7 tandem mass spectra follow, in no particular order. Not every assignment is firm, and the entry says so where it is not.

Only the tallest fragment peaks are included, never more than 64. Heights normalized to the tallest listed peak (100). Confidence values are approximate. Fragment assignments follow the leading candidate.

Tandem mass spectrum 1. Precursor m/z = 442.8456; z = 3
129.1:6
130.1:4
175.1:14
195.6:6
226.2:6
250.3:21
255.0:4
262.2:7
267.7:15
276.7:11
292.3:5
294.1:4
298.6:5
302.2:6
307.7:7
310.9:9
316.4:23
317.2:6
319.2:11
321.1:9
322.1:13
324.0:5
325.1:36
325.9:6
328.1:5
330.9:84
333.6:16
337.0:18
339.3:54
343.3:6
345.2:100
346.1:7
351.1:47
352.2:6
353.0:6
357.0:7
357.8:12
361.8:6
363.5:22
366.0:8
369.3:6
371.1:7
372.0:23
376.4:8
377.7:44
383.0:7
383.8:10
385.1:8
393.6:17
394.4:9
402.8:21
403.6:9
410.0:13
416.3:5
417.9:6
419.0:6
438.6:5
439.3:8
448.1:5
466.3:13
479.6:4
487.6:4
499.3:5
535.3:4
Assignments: no assignments
Rank 1: not identified

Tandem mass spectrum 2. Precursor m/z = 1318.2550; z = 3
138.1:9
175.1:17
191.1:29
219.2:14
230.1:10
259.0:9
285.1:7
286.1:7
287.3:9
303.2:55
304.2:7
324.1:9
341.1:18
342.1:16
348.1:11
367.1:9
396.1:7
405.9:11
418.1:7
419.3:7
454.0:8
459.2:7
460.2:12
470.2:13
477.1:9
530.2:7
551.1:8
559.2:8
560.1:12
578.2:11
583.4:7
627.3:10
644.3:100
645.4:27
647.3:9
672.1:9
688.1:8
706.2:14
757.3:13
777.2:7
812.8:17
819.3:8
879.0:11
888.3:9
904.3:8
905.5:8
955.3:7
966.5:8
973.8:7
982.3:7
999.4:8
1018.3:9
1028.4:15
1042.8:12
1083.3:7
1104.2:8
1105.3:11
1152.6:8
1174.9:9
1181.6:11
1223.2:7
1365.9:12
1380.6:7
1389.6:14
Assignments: no assignments
Rank 1: unidentified

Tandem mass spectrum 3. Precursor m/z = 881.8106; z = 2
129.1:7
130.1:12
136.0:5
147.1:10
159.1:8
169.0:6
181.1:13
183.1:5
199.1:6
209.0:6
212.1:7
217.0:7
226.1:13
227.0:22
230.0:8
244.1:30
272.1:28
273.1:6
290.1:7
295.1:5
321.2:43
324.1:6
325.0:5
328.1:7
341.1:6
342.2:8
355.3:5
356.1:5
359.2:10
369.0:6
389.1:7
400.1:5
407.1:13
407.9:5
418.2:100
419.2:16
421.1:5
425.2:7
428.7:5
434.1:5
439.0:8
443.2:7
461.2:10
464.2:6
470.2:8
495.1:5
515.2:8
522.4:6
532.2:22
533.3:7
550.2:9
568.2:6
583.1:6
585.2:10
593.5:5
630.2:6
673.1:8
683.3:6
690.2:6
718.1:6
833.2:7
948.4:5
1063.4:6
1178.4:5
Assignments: [(321.2, "y3"), (418.2, "y4"), (948.4, "y8"), (1063.4, "y9"), (1178.4, "y10"), (227.0, "b2"), (356.1, "b3"), (470.2, "b4"), (585.2, "b5"), (400.1, "y4-H2O"), (515.2, "y5-NH3"), (209.0, "b2-H2O"), (568.2, "b5-NH3"), (683.3, "b6-NH3"), (199.1, "a2"), (328.1, "a3"), (532.2, "y5 or y9^2"), (159.1, "W immonium"), (419.2, "y4 13C")]
Rank 1: (-17.03)-QDENDDDDDWNPCKA
ID confidence: 99%
Mods: ammonia loss on the N-terminus | Molecular formula: C70H95N19O33S | Calculated mass: 1761.6060 Da | Share of listed intensity explained: 45% | Taxon: Mus musculus | Stretches of unproven order: Q1-D2, D8-N11, C13-A15

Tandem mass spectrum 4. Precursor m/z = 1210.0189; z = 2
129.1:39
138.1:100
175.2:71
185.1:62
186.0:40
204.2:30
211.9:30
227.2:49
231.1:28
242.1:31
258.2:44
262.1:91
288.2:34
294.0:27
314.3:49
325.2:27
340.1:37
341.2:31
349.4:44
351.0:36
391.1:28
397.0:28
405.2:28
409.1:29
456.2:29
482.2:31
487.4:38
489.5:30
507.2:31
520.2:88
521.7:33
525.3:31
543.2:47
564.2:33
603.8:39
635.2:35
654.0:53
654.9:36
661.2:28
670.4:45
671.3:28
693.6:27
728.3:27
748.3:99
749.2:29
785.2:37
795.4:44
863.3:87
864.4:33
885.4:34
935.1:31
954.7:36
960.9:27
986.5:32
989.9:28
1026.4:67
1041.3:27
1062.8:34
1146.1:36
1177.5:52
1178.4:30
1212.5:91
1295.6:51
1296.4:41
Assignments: [(175.2, "y1"), (262.1, "y2"), (391.1, "y3"), (520.2, "y4"), (635.2, "y5"), (748.3, "y6"), (863.3, "y7"), (1026.4, "y8"), (1212.5, "y9"), (185.1, "b2"), (314.3, "b3"), (543.2, "b5"), (397.0, "b4-H2O"), (525.3, "b5-H2O"), (1041.3, "b9-H2O"), (749.2, "y6 13C"), (864.4, "y7 13C")]
Rank 1: SPETQQM(+15.99)LQM(+15.99)WYDLDEESR picked at isotope +1
ID confidence: 99%
Mods: oxidation on M7 and oxidation on M10 | Molecular formula: C101H152N26O39S2 | Calculated mass: 2417.0151 Da | Share of listed intensity explained: 36% | Taxon: Mus musculus | Stretches of unproven order: S1-P2, T4-Q5, Q6-M10

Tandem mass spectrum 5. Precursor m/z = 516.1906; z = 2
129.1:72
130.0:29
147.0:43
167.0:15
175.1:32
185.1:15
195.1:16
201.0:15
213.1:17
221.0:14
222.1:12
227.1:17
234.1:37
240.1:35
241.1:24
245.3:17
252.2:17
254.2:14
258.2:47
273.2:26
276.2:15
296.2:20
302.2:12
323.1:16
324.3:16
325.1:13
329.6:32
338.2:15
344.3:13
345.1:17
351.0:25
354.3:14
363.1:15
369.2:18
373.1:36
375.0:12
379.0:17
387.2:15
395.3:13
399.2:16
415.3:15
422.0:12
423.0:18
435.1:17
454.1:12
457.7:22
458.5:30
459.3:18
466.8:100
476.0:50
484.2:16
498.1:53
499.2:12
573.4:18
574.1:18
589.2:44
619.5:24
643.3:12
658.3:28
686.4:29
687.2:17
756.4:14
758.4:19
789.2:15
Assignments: [(276.2, "y2"), (258.2, "b2"), (373.1, "b3"), (589.2, "b5"), (240.1, "b2-H2O"), (658.3, "b6-H3PO4"), (345.1, "a3 or y3-H3PO4"), (466.8, "precursor-H3PO4^2")]
Rank 1: QEDLCS(+79.97)SK(+42.01)
ID confidence: 70%
Other possibilities: QEDLCSS(+79.97)K(+42.01) [10%]

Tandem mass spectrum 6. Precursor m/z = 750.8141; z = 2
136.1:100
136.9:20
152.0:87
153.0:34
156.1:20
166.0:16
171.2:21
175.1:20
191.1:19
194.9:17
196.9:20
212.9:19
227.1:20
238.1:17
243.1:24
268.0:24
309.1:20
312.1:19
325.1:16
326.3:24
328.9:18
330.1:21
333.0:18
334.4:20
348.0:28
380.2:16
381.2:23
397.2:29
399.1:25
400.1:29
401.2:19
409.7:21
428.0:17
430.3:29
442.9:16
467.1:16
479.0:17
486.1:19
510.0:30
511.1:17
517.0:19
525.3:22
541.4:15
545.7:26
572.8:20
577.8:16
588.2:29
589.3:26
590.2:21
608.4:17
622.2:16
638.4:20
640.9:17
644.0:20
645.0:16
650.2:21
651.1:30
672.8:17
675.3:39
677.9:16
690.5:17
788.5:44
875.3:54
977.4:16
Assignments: [(175.1, "y1"), (430.3, "y4"), (588.2, "y6"), (675.3, "y7"), (788.5, "y8"), (875.3, "y9"), (243.1, "b2"), (330.1, "b3"), (325.1, "y3-H2O"), (312.1, "b3-H2O"), (399.1, "b4-H3PO4"), (479.0, "b4-H2O")]
Rank 1: (+42.01)-AESS(+79.97)ESLSASSPAR
ID confidence: 50%
Other possibilities: (+42.01)-AES(+79.97)SESLSASSPAR [45%]
Taxon: Mus musculus

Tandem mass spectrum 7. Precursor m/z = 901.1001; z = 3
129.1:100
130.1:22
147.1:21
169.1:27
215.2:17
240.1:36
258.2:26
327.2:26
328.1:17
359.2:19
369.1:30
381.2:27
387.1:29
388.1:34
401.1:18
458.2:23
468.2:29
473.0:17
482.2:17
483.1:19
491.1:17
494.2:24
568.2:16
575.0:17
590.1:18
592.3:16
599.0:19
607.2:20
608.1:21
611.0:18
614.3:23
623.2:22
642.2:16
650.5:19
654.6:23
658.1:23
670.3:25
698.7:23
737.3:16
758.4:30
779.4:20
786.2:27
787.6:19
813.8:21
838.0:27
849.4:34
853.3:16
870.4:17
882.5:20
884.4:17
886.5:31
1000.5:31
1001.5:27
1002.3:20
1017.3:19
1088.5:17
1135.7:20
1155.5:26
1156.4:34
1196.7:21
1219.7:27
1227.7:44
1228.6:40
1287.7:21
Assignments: no assignments
Rank 1: not identified

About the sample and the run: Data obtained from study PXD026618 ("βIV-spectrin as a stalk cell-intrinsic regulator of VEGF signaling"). Taxon: Mus musculus. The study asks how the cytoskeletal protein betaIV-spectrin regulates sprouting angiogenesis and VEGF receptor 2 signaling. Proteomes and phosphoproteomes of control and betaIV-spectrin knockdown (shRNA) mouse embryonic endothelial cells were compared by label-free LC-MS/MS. Analysis was carried out on Orbitrap Fusion Lumos. MS2 resolution: low (0.5 m/z tolerance).